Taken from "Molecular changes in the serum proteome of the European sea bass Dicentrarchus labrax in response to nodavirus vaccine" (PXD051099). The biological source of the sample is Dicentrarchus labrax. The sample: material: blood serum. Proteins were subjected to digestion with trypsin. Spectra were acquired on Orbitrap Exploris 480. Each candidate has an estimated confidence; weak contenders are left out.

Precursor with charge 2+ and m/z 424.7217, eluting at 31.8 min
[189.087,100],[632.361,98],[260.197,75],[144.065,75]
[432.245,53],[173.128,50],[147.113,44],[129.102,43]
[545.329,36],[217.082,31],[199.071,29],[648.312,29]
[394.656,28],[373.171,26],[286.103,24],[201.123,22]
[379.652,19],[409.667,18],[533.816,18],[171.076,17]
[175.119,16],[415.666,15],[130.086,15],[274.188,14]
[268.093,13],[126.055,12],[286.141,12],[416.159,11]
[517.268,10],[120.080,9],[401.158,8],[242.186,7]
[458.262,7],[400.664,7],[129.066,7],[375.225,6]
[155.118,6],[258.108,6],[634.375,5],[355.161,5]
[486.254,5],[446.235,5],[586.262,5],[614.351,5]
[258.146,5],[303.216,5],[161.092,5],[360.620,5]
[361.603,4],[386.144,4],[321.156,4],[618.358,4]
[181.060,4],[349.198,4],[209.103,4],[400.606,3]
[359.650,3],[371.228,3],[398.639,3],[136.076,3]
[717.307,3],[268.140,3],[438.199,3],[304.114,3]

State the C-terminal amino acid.
It is lysine (K).

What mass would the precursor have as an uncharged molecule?
By the relation M = (m/z − 1.00728) × 2, M is 847.429 Da.

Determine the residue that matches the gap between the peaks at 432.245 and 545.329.
Gap of 113.084 observed, consistent with residue mass 113.084 for leucine or isoleucine (L/I).

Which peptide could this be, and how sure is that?
  DTSLGDIK | very high, 99%

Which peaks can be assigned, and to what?
129.102 → y1-H2O
130.086 → y1-NH3
147.113 → y1
173.128 → int(SL-CO)
189.087 → a2
199.071 → b2-H2O
201.123 → int(SL)
217.082 → b2
242.186 → y2-H2O
258.146 → int(SLG)
260.197 → y2
286.103 → b3-H2O
286.141 → int(LGD)
304.114 → b3
373.171 → int(SLGD)
375.225 → y3
432.245 → y4
545.329 → y5
614.351 → y6-H2O
632.361 → y6

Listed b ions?
b2 and b3.

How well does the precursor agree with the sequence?
By calculation the m/z is 424.7216, which means an error of +0.2 ppm.